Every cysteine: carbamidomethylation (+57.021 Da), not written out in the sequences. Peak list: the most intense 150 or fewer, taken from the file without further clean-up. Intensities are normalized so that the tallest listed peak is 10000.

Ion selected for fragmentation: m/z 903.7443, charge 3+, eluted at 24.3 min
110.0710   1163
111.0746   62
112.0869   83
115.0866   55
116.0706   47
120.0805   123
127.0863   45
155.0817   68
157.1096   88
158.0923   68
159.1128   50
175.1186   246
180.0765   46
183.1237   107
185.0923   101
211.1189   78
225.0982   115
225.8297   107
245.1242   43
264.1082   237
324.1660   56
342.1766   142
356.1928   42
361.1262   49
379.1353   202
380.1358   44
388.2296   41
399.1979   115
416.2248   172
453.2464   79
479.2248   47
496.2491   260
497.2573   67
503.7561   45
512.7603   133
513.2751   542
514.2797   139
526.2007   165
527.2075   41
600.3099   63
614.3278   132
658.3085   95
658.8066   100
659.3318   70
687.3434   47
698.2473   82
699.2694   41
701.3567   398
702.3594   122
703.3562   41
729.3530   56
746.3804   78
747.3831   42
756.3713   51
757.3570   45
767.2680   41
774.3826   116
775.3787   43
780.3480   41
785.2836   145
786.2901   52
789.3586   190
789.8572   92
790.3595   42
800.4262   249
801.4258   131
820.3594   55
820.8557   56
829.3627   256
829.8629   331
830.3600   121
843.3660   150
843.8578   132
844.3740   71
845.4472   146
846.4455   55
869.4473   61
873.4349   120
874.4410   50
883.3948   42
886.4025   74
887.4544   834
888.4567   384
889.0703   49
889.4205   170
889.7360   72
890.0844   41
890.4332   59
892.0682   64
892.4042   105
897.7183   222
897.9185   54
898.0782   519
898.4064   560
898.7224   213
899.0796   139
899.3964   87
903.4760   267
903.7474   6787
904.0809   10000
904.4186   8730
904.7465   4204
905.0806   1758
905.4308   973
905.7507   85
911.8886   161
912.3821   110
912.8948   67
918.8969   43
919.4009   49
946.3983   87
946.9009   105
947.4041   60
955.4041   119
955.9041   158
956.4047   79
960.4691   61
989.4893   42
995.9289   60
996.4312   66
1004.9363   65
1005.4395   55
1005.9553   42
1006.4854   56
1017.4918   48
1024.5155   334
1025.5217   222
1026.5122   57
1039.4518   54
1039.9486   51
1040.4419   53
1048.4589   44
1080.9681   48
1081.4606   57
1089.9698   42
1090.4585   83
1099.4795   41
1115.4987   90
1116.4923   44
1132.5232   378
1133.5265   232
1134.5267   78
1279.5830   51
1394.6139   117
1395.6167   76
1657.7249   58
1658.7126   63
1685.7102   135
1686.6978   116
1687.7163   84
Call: RATSPSSSVSGDFDD[-18.0106]GHHSVSTPGPSR [highly likely, 85%]
Modifications: dehydration on D15
Formula: C111H169N37O43
Calculated mass: 2708.2175 Da
Precursor error: -2.4 ppm
Protein: Protein polybromo-1 (PBRM1, Q86U86)
Neutral mass: 2708.211 Da
Peak labels: 110.0710 -> immonium H | 111.0746 -> immonium H iso1 | 112.0869 -> immonium R-NH3 | 120.0805 -> immonium F | 127.0863 -> PG-CO internal | 155.0817 -> PG internal | 157.1096 -> y1-H2O | 158.0923 -> y1-NH3 | 175.1186 -> y1 | 185.0923 -> SP internal | 211.1189 -> b2-NH3 | 225.0982 -> HS internal | 245.1242 -> y2-NH3 | 324.1660 -> HSV internal | 342.1766 -> y3-NH3 | 388.2296 -> a4 | 399.1979 -> b4-NH3 | 416.2248 -> b4 | 496.2491 -> b5-NH3 | 497.2573 -> b5-NH3 iso1 | 503.7561 -> y10-H2O(2+) | 512.7603 -> y10(2+) | 513.2751 -> b5 | 514.2797 -> b5 iso1 | 600.3099 -> b6 | 614.3278 -> y6 | 658.3085 -> y13(2+) | 658.8066 -> y13(2+) iso1 | 687.3434 -> b7 | 701.3567 -> y7 | 702.3594 -> y7 iso1 | 703.3562 -> y7 iso2 | 746.3804 -> a8 | 747.3831 -> a8 iso1 | 756.3713 -> b8-H2O | 774.3826 -> b8 | 780.3480 -> y15-H2O(2+) | 789.3586 -> y15(2+) | 789.8572 -> y15(2+) iso1 | 790.3595 -> y15(2+) iso2 | 800.4262 -> y8 | 801.4258 -> y8 iso1 | 843.3660 -> b17(2+) | 845.4472 -> a9 | 846.4455 -> a9 iso1 | 869.4473 -> y9-H2O | 873.4349 -> b9 | 874.4410 -> b9 iso1 | 887.4544 -> y9 | 888.4567 -> y9 iso1 | 898.0782 -> precursor-NH3(3+) | 898.4064 -> precursor-NH3(3+) iso1 | 903.7474 -> precursor(3+) | 904.0809 -> precursor(3+) iso1 | 904.4186 -> precursor(3+) iso2 | 904.7465 -> precursor(3+) iso3 | 911.8886 -> b18(2+) | 912.3821 -> b18(2+) iso1 | 918.8969 -> y18(2+) | 919.4009 -> y18(2+) iso1 | 946.3983 -> b19-H2O(2+) | 946.9009 -> b19-H2O(2+) iso1 | 947.4041 -> b19-H2O(2+) iso2 | 955.4041 -> b19(2+) | 955.9041 -> b19(2+) iso1 | 956.4047 -> b19(2+) iso2 | 960.4691 -> b10 | 995.9289 -> b20-H2O(2+) | 996.4312 -> b20-H2O(2+) iso1 | 1004.9363 -> b20(2+) | 1005.4395 -> b20(2+) iso1 | 1017.4918 -> b11 | 1024.5155 -> y10 | 1025.5217 -> y10 iso1 | 1039.4518 -> b21-H2O(2+) | 1039.9486 -> b21-H2O(2+) iso1 | 1040.4419 -> b21-H2O(2+) iso2 | 1048.4589 -> b21(2+) | 1089.9698 -> b22-H2O(2+) | 1090.4585 -> b22-NH3(2+) | 1115.4987 -> b12-NH3 | 1116.4923 -> b12-NH3 iso1 | 1132.5232 -> b12 | 1133.5265 -> b12 iso1 | 1134.5267 -> b12 iso2 | 1279.5830 -> b13 | 1394.6139 -> b14 | 1395.6167 -> b14 iso1 | 1657.7249 -> a17 | 1685.7102 -> b17

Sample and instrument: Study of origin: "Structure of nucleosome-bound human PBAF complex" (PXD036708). In terms of species, the sample is from Homo sapiens. Enzyme: trypsin. Spectra were acquired by HCD fragmentation; the instrument was Q Exactive.